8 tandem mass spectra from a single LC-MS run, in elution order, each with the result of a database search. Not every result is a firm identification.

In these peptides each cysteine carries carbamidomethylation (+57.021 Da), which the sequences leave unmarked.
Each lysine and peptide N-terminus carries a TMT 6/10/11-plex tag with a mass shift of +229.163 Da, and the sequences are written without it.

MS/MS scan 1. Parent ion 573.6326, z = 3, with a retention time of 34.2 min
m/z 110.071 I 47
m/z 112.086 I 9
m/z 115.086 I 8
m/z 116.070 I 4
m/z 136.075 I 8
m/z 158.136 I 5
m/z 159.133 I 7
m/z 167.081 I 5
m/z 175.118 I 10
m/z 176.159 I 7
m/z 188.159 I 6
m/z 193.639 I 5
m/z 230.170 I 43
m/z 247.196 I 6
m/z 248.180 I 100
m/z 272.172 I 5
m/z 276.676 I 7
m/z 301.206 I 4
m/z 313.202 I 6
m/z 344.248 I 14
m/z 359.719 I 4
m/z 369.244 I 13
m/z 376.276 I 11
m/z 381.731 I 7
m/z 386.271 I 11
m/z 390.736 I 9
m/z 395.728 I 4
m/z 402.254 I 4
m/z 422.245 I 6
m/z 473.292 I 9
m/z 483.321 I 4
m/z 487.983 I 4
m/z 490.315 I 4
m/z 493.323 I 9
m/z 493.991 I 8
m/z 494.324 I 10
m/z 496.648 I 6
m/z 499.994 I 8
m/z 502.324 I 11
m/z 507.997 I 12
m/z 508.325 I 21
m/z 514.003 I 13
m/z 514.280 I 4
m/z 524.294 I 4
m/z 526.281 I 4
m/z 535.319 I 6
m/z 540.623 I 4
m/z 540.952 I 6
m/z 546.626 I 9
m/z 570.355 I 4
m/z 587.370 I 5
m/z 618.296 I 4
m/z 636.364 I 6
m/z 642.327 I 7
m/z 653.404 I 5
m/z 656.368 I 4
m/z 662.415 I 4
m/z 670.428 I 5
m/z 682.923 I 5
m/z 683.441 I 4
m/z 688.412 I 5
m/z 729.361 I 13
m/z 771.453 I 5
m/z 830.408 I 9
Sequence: unassigned
Precursor neutral mass: 1717.876 Da

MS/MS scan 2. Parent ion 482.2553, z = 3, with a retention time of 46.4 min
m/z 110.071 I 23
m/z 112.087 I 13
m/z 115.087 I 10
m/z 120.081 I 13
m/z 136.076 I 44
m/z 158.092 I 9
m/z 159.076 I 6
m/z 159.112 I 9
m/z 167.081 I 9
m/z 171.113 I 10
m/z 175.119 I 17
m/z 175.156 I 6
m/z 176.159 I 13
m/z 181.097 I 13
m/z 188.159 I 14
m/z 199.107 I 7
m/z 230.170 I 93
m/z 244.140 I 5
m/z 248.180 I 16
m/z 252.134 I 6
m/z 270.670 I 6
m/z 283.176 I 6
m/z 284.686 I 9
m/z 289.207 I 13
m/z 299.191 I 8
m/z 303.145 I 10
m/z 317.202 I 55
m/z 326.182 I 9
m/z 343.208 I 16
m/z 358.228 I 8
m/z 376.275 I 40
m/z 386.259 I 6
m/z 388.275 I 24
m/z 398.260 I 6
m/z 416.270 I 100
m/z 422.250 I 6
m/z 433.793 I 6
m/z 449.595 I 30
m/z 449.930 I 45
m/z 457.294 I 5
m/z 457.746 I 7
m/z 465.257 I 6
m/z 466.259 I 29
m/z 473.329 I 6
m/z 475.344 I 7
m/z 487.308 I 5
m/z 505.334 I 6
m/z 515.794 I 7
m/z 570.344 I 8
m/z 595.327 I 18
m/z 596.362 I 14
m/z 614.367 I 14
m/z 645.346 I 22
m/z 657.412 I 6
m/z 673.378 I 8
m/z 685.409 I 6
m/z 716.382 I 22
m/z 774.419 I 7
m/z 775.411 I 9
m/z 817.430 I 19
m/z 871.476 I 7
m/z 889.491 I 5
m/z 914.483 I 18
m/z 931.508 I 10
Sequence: SVPTAYRVS[+79.9663]R, 98%
Mass error: +0.2 ppm | Backbone bonds with an ion: 5 of 9 | Species: Homo sapiens | Precursor neutral mass: 1443.744 Da | Order not shown by the fragments: P3-T4, Y6-S9
Ion assignments:
ion	m/z
y(1)	175.119
b(1)	317.202
b(2)	416.270
b(4)	614.367
b(5)	685.409
y(1)-NH3	158.092
y(2)-H3PO4	244.140
y(3)-H3PO4	343.208
y(8)-H3PO4	931.508
y(8)-H3PO4^2+	466.259
y(9)-H3PO4^2+	515.794
b(2)-H2O	398.260
b(4)-H2O	596.362
a(1)	289.207
a(2)	388.275
a(5)	657.412
precursor-H3PO4^3+	449.595
R-NH3 immonium	112.087
Y immonium	136.076
intact tag	230.170
precursor-H3PO4^3+ M+1	449.930

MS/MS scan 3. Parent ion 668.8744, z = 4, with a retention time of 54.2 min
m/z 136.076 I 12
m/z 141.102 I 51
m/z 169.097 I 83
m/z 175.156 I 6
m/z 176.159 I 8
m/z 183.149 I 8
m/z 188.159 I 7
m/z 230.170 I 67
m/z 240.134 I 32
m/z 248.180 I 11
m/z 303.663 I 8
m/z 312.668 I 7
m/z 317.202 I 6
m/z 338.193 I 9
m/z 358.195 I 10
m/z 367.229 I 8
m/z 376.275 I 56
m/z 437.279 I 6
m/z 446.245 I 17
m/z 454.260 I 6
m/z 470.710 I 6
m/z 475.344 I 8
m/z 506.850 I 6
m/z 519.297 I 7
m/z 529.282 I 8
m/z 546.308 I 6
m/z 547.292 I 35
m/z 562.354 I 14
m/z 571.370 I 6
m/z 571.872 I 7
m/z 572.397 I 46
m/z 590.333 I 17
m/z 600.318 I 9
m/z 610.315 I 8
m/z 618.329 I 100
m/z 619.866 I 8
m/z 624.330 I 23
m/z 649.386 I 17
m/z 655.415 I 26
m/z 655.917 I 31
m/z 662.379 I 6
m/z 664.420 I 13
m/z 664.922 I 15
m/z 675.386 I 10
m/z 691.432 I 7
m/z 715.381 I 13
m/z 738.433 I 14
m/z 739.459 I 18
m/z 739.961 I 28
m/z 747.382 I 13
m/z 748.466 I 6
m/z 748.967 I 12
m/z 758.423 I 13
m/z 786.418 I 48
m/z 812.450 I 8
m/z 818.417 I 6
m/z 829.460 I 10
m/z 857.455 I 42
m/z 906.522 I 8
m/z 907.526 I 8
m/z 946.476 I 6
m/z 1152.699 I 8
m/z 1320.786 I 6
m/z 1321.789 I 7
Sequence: no peptide assigned
Precursor neutral mass: 2671.468 Da

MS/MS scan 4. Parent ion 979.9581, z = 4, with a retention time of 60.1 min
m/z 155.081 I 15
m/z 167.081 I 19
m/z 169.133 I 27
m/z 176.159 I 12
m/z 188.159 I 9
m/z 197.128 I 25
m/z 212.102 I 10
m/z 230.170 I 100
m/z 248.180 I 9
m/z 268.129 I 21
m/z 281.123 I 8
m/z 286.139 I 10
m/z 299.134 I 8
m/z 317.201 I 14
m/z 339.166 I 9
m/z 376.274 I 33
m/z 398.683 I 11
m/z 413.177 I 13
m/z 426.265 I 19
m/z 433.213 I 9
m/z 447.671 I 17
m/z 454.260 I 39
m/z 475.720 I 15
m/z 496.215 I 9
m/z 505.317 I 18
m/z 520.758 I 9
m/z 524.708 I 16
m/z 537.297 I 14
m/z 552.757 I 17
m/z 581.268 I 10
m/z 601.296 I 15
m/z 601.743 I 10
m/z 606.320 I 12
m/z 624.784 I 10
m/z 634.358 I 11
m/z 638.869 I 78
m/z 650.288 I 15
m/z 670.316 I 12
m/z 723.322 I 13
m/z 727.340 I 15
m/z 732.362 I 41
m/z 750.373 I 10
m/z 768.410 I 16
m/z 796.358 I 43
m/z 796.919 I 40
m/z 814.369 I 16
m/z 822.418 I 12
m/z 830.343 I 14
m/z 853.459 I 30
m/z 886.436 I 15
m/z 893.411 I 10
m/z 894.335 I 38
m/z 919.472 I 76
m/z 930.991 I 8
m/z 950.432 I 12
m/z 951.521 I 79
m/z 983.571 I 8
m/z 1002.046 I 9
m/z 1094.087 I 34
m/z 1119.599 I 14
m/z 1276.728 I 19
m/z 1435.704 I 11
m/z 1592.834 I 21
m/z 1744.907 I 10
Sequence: SHM[+15.9949]S[+79.9663]GS[+79.9663]PGPGGSNTAPSTPVIGGSDKPGMEEK, 98%
Mass error: +0.1 ppm | Backbone bonds with an ion: 15 of 31 | Species: Homo sapiens | Precursor neutral mass: 3915.803 Da | Order not shown by the fragments: S4-A15, P16-S17, P19-V20, G23-D25, G28-M29
Ion assignments:
ion	m/z
y(1)	376.274
y(2)	505.317
y(3)	634.358
y(5)	822.418
y(6)	919.472
y(7)	1276.728
y(7)^2+	638.869
y(10)^2+	768.410
y(11)	1592.834
y(11)^2+	796.919
y(12)^2+	853.459
y(14)^2+	951.521
y(15)^2+	1002.046
y(17)^2+	1094.087
b(1)	317.201
b(2)	454.260
b(3)	601.296
b(3)-CH4SO	537.297
b(4)-H3PO4	670.316
b(5)-H3PO4	727.340
b(6)-H3PO4	894.335
b(6)-H3PO4^2+	447.671
b(8)-H3PO4^2+	524.708
b(10)-H3PO4^2+	601.743
a(2)	426.265
internal PG	155.081
internal PV-CO	169.133
internal PV	197.128
internal GPG	212.102
internal PST-H2O	268.129
internal PST	286.139
internal PGGS	299.134
internal PGGSN	413.177
intact tag	230.170

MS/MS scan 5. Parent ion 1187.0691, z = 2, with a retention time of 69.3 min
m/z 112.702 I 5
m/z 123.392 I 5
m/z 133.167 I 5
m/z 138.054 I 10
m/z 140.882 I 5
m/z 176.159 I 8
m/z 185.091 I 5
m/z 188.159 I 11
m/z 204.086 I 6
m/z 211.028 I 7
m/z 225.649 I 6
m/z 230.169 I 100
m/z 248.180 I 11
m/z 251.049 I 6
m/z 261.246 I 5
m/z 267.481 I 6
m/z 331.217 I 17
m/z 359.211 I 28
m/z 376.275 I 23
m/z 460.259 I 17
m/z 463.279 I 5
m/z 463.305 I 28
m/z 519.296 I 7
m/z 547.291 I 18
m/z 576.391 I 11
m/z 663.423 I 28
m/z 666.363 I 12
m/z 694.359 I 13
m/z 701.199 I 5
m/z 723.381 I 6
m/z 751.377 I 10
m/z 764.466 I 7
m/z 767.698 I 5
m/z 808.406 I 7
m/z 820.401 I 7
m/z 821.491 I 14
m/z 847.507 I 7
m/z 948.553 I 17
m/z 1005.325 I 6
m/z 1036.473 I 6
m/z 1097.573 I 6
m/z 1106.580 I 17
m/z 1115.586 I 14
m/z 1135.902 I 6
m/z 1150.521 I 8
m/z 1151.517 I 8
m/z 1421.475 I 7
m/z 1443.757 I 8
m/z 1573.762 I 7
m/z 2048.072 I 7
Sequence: ETSFGS[+79.9663]SENITM[+15.9949]TSLSK, 55% or ETSFGSS[+79.9663]ENITM[+15.9949]TSLSK, 30% or ETSFGSSENIT[+79.9663]M[+15.9949]TSLSK, 10%
Species: Homo sapiens | Precursor neutral mass: 2372.124 Da
Ion assignments for the first candidate:
ion	m/z
y(1)	376.275
y(2)	463.305
y(3)	576.391
y(4)	663.423
y(5)	764.466
b(1)	359.211
b(2)	460.259
b(3)	547.291
b(4)	694.359
b(5)	751.377
y(6)-CH4SO	847.507
y(7)-CH4SO	948.553
b(6)-H3PO4	820.401
b(8)-H3PO4	1036.473
b(9)-H3PO4	1150.521
a(1)	331.217
a(3)	519.296
a(4)	666.363
a(5)	723.381
intact tag	230.169
b(9)-H3PO4 M+1	1151.517

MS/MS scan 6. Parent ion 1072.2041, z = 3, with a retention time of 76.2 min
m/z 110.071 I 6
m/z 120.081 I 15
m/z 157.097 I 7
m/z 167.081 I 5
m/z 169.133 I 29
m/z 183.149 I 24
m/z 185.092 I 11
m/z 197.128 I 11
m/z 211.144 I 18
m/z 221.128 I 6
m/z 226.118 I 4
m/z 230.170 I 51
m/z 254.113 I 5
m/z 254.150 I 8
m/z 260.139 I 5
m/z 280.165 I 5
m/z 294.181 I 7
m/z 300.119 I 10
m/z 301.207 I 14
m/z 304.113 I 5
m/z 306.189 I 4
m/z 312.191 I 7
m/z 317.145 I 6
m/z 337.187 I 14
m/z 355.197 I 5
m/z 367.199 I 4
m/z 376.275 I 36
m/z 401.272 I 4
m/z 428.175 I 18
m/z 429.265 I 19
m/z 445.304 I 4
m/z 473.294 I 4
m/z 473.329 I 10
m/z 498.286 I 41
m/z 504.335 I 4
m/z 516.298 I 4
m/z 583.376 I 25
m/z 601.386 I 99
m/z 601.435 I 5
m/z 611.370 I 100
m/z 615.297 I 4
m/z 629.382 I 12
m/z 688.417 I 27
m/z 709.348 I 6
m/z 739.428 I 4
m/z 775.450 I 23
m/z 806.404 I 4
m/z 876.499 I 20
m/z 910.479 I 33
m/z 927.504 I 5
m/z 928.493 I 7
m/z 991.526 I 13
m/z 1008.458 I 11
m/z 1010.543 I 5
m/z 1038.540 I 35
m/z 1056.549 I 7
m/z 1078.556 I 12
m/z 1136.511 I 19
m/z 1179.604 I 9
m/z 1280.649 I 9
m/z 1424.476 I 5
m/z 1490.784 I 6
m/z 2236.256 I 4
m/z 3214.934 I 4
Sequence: AQS[+79.9663]LPSDQPVGTFSPLTTSDTSSPQK, 95%
Mass error: +1.8 ppm | Backbone bonds with an ion: 17 of 25 | Species: Homo sapiens | Precursor neutral mass: 3213.590 Da | Order not shown by the fragments: S3-L4, S6-D7, P9-S14, P15-L16
Ion assignments:
ion	m/z
y(1)	376.275
y(2)	504.335
y(3)	601.386
y(4)	688.417
y(5)	775.450
y(6)	876.499
y(7)	991.526
y(8)	1078.556
y(9)	1179.604
y(10)	1280.649
y(12)	1490.784
b(1)	301.207
b(2)	429.265
b(4)	709.348
b(5)	806.404
b(7)	1008.458
b(8)	1136.511
y(3)-H2O	583.376
b(3)-H3PO4	498.286
b(4)-H3PO4	611.370
b(7)-H3PO4	910.479
b(8)-H3PO4	1038.540
a(2)	401.272
internal VG	157.097
internal PS-H2O	167.081
internal PV-CO	169.133
internal LP-CO	183.149
internal PS	185.092
internal PV	197.128
internal LP	211.144
internal QP	226.118
internal PVG	254.150
internal PLT-H2O	294.181
internal PSD	300.119
internal TSD	304.113
internal PLT	312.191
internal PVGT	355.197
internal PSDQ	428.175
internal PLTTSD	615.297
F immonium	120.081
intact tag	230.170

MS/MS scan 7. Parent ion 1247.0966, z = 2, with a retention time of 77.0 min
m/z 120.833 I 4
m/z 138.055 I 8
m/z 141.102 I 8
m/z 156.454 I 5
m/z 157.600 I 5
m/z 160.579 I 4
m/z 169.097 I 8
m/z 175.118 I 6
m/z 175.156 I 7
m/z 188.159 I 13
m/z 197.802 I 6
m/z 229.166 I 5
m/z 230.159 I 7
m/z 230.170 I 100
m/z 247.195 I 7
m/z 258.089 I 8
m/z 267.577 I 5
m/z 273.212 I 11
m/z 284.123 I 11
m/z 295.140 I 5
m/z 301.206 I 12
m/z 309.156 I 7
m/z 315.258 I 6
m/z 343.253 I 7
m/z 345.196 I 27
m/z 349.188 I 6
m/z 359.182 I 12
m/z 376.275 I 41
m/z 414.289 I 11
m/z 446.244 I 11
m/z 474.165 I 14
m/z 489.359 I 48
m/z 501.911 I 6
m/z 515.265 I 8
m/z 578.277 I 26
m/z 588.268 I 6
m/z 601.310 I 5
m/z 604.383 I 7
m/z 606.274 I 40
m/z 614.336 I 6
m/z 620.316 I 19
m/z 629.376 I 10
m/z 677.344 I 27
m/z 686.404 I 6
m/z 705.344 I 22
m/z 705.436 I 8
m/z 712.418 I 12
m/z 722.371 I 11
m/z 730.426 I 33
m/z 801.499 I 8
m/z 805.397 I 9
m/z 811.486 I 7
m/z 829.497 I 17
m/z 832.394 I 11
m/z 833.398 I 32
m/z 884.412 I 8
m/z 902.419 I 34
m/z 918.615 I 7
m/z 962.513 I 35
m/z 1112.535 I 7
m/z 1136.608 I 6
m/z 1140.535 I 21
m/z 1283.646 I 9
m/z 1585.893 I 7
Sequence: DTCVQS[+79.9663]PISSFPCTDLK, 98%
Mass error: +2.1 ppm | Backbone bonds with an ion: 11 of 16 | Species: Homo sapiens | Precursor neutral mass: 2492.179 Da | Order not shown by the fragments: S6-I8, S9-F11, P12-C13
Ion assignments:
ion	m/z
y(1)	376.275
y(2)	489.359
y(3)	604.383
y(4)	705.436
y(6)	962.513
y(9)	1283.646
b(1)	345.196
b(2)	446.244
b(3)	606.274
b(4)	705.344
b(5)	833.398
b(3)-H2O	588.268
b(6)-H3PO4	902.419
a(3)	578.277
a(4)	677.344
internal PCTD	474.165
intact tag	230.170

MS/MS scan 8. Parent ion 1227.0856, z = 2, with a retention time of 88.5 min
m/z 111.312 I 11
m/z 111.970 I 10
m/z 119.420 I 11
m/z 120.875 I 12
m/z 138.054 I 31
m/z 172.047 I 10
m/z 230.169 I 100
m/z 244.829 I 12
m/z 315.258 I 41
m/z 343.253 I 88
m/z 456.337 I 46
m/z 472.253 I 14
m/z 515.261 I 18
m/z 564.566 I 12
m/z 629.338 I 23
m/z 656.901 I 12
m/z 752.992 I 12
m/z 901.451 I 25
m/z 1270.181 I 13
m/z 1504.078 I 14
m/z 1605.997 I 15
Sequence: LLPS[+79.9663]VWSESEDGAGSPPPYR, 25% or LLPSVWS[+79.9663]ESEDGAGSPPPYR, 15% or LLPSVWSES[+79.9663]EDGAGSPPPYR, 15%
Precursor neutral mass: 2452.157 Da
Ion assignments for the first candidate:
ion	m/z
y(5)	629.338
y(9)	901.451
b(1)	343.253
b(2)	456.337
y(4)-NH3	515.261
a(1)	315.258
intact tag	230.169

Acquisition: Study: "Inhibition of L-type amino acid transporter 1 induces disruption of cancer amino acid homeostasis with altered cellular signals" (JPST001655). The sample was sourced from Homo sapiens. Conditions of this sample: material: biliary tract cancer cells; strain: KKU-213; time: 30 min; extract: Fe(III)-IMAC phosphopeptide enrichment. Cleavage enzyme: trypsin. The instrument used was Q Exactive.